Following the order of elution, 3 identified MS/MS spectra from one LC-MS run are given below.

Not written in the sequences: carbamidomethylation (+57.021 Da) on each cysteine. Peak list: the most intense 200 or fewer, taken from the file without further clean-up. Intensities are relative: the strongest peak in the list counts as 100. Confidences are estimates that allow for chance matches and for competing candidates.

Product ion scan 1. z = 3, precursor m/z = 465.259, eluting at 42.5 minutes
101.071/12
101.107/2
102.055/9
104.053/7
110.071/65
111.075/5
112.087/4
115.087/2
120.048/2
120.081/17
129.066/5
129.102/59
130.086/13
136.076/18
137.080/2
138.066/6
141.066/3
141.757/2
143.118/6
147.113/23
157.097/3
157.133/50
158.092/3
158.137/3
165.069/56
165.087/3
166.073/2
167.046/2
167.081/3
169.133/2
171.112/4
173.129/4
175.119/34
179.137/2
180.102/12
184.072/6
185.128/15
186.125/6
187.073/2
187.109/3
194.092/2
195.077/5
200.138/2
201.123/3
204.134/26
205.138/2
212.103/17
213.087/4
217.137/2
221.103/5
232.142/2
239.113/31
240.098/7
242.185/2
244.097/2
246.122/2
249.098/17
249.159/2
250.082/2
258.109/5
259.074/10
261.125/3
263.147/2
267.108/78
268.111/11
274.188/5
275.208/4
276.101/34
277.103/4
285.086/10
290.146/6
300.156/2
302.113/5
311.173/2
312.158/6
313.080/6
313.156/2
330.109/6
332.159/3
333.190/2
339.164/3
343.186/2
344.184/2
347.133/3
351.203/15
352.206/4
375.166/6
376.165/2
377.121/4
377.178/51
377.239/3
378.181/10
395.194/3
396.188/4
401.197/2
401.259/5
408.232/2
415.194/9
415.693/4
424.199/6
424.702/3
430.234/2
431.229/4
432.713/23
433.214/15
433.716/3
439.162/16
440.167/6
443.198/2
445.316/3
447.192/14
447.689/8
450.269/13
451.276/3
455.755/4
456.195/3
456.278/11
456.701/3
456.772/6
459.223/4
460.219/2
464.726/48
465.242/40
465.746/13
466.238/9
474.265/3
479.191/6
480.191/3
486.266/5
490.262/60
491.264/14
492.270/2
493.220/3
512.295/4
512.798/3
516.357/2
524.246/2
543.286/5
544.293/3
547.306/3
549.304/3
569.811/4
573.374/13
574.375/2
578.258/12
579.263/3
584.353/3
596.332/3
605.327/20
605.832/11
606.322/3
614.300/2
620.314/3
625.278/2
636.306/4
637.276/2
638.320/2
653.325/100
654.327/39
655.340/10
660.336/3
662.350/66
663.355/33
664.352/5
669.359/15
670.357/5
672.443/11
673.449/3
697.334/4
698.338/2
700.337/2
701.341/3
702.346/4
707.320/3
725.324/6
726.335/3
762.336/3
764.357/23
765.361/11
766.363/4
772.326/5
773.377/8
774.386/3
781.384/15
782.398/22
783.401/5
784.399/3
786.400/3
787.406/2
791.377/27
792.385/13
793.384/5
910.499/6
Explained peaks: 147.113 -> y_1 +K, 275.208 -> y_2 +K, 782.398 -> y_7, 910.499 -> y_8 +K, 455.755 -> y_8^2, 512.295 -> y_9^2 +I, 569.811 -> y_10^2 +D, 605.327 -> y_11^2 +A, 185.128 -> b_2 +AL, 129.102 -> y_1-H2O, 130.086 -> y_1-NH3, 157.133 -> a_2, 101.107 -> immonium K, 136.076 -> immonium Y, 137.080 -> immonium Y 13C, 158.137 -> a_2 13C, 512.798 -> y_9^2 13C, 605.832 -> y_11^2 13C, 783.401 -> y_7 13C, 784.399 -> y_7 13C2
Proposed peptide: ALADIKADGTYKK (fairly confident, 90%)
Monoisotopic mass: 1392.7613 Da; Share of listed intensity explained: 14%; Observed mass: 1392.755 Da; Order taken from the database: A1-L2, A7-Y11
Probably mixed in: M[Oxidation]QYLSDR (2+), giving 175.119 -> y_1, 276.101 -> b_2, 290.146 -> y_2, 377.178 -> y_3, 439.162 -> b_3, 490.262 -> y_4, 653.325 -> y_5, 781.384 -> y_6

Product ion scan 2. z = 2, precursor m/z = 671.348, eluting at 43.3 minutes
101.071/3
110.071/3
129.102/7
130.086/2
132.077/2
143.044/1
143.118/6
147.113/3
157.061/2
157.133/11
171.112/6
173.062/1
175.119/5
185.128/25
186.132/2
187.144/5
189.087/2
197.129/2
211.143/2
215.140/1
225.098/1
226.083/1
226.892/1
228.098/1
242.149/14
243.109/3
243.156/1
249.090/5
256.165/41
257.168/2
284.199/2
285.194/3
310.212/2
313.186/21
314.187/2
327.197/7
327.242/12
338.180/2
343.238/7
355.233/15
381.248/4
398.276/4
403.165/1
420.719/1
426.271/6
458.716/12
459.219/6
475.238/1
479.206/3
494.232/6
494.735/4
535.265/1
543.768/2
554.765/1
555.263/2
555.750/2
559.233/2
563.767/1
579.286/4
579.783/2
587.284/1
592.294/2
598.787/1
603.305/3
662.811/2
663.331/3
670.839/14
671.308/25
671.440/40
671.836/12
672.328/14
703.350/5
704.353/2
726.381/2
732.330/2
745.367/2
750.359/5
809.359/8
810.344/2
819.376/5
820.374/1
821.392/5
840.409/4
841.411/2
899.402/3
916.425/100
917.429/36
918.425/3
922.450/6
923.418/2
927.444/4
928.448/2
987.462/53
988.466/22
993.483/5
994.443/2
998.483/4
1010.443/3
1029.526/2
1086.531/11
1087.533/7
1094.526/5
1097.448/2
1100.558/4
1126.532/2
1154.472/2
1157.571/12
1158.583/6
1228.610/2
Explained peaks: 175.119 -> y_1 +R, 338.180 -> y_2 +Y, 475.238 -> y_3 +H, 603.305 -> y_4 +Q, 732.330 -> y_5 +E, 819.376 -> y_6 +S, 916.425 -> y_7 +P, 458.716 -> y_7^2, 987.462 -> y_8 +A, 494.232 -> y_8^2, 1086.531 -> y_9 +V, 543.768 -> y_9^2, 1157.571 -> y_10 +A, 579.286 -> y_10^2, 1228.610 -> y_11 +A, 185.128 -> b_2 +IA, 256.165 -> b_3 +A, 355.233 -> b_4 +V, 426.271 -> b_5 +A, 899.402 -> y_7-NH3, 157.133 -> a_2, 398.276 -> a_5, 143.118 -> internal-AV-CO, 171.112 -> internal-AV, 242.149 -> internal-AAV, 313.186 -> internal-AAVA, 101.071 -> immonium Q, 110.071 -> immonium H, 186.132 -> b_2 13C, 243.156 -> internal-AAV 13C, 257.168 -> b_3 13C, 314.187 -> internal-AAVA 13C, 459.219 -> y_7^2 13C, 494.735 -> y_8^2 13C, 579.783 -> y_10^2 13C, 820.374 -> y_6 13C, 917.429 -> y_7 13C, 918.425 -> y_7 13C2, 988.466 -> y_8 13C, 1087.533 -> y_9 13C, 1158.583 -> y_10 13C
Proposed peptide: IAAVAPSEQHYR (confident, 99%)
Monoisotopic mass: 1340.6837 Da; Share of listed intensity explained: 62%; Observed mass: 1340.681 Da; Order taken from the database: none
Probably mixed in: M[Oxidation]TTATASAISGCR (2+), giving 249.090 -> b_2, 479.206 -> y_4, 750.359 -> y_7, 821.392 -> y_8, 993.483 -> y_10, 1094.526 -> y_11

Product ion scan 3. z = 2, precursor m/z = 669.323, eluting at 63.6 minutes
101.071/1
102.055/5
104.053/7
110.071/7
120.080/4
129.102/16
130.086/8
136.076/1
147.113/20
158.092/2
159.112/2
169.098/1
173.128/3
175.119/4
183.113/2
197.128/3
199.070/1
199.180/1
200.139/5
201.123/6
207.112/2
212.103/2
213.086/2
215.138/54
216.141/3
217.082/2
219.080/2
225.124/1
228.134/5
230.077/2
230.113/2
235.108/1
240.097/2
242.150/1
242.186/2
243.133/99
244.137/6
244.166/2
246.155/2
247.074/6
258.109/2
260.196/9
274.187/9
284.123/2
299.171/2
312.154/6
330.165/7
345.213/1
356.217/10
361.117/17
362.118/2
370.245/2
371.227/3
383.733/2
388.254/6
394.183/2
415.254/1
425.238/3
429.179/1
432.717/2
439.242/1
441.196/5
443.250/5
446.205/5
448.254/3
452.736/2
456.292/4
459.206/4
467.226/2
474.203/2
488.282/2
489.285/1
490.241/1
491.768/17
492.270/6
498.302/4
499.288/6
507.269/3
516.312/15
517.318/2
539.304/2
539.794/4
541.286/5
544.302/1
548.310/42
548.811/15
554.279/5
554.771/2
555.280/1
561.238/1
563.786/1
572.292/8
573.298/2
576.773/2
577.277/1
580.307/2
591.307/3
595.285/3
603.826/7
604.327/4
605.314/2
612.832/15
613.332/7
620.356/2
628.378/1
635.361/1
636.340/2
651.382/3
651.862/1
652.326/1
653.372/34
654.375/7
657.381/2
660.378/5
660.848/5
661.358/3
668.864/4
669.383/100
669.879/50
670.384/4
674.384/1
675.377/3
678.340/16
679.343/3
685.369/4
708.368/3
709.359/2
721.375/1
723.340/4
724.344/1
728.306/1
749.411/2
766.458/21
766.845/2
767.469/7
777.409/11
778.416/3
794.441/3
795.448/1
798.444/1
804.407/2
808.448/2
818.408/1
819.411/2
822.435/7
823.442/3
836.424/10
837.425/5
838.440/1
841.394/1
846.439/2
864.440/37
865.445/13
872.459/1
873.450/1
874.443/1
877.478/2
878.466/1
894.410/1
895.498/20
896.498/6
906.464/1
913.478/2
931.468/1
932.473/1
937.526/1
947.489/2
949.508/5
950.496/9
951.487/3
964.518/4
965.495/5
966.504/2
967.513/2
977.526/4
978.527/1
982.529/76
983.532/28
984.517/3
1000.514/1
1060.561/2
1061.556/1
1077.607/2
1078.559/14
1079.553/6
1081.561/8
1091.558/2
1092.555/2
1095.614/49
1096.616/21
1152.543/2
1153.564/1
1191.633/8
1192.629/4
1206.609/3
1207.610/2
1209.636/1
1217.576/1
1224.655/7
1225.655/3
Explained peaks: 175.119 -> y_1 +R, 274.187 -> y_2 +V, 591.307 -> y_5 +TTD, 678.340 -> y_6 +S, 777.409 -> y_7 +V, 864.440 -> y_8 +S, 977.526 -> y_9 +I, 1091.558 -> y_10 +N, 247.074 -> b_2 +MD, 361.117 -> b_3 +N, 474.203 -> b_4 +I, 561.238 -> b_5 +S, 158.092 -> y_1-NH3, 595.285 -> y_11-NH3^2, 219.080 -> a_2, 446.205 -> a_4, 104.053 -> immonium M, 362.118 -> b_3 13C, 679.343 -> y_6 13C, 778.416 -> y_7 13C, 865.445 -> y_8 13C, 978.527 -> y_9 13C, 1092.555 -> y_10 13C
Proposed peptide: MDNISVSTTDVR (fairly confident, 90%)
Monoisotopic mass: 1336.6293 Da; Share of listed intensity explained: 12%; Observed mass: 1336.631 Da; Order taken from the database: M1-D2, T8-D10
Probably mixed in: LEISELHQQLK (2+), giving 147.113 -> y_1, 243.133 -> b_2, 260.196 -> y_2, 356.217 -> b_3, 388.254 -> y_3, 443.250 -> b_4, 516.312 -> y_4, 572.292 -> b_5, 653.372 -> y_5, 766.458 -> y_6, 822.435 -> b_7, 895.498 -> y_7, 950.496 -> b_8, 982.529 -> y_8, 1095.614 -> y_9, 1191.633 -> b_10, 1224.655 -> y_10

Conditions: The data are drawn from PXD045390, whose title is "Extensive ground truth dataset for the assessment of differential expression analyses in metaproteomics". The digesting enzyme was trypsin. Run on Orbitrap Exploris 480, fragmented with HCD.